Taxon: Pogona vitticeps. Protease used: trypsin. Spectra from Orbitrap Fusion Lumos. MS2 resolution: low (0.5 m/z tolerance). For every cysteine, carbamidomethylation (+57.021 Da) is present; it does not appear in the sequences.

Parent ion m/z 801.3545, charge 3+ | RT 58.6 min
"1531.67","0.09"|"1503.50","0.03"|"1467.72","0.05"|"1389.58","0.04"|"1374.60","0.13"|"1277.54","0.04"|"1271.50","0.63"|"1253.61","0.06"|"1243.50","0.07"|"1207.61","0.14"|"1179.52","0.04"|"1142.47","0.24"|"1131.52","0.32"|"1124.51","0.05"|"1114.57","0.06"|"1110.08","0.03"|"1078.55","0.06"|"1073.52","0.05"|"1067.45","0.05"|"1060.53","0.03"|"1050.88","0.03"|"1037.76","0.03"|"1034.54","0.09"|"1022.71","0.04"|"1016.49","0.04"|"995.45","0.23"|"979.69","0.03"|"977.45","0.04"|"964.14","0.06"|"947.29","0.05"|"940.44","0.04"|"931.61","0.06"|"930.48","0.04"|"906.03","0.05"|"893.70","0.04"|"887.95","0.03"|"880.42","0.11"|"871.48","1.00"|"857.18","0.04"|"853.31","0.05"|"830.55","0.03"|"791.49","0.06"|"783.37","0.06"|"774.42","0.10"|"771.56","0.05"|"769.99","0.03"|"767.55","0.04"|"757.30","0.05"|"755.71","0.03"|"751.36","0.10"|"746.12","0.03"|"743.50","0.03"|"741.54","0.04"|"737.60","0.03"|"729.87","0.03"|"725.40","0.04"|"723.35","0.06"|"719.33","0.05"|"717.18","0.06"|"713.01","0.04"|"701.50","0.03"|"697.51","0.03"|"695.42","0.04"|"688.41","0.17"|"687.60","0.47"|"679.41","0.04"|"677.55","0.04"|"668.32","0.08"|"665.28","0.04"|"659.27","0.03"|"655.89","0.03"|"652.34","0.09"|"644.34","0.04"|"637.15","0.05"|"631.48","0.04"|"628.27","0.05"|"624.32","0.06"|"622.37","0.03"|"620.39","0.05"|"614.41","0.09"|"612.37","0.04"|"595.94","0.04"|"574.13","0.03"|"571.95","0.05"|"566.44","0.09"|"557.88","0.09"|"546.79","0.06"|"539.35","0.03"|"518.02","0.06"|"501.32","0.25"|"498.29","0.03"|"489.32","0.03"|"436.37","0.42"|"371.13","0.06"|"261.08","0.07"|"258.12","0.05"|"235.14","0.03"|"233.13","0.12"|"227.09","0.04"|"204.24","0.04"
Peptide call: GFM(ox)YHVEDFEPYPCLPAEGK
Estimated confidence: 99%
Molecular formula: C110H152N24O33S2; Calculated monoisotopic mass: 2401.0395 Da; Explained intensity: 48%; Bond coverage: 12 of 19; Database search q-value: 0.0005; Protein: Alpha-2-macroglobulin-like protein 1 isoform X1 (LOC110069780, A0ABM5FQT1); Residues: 641-660; Species: Pogona vitticeps; Order not shown by the fragments: G1-H5, P16-E18, G19-K20
Ions assigned: 204.24: y2; 436.37: y8++; 501.32: y5; 566.44: y10++; 614.41: y6; 652.34: b5; 751.36: b6; 774.42: y7; 871.48: y8; 880.42: b7; 977.45: b8-H2O; 995.45: b8; 1016.49: y9-H2O; 1034.54: y9; 1124.51: b9-H2O; 1131.52: y10; 1142.47: b9; 1271.50: b10; 1531.67: b12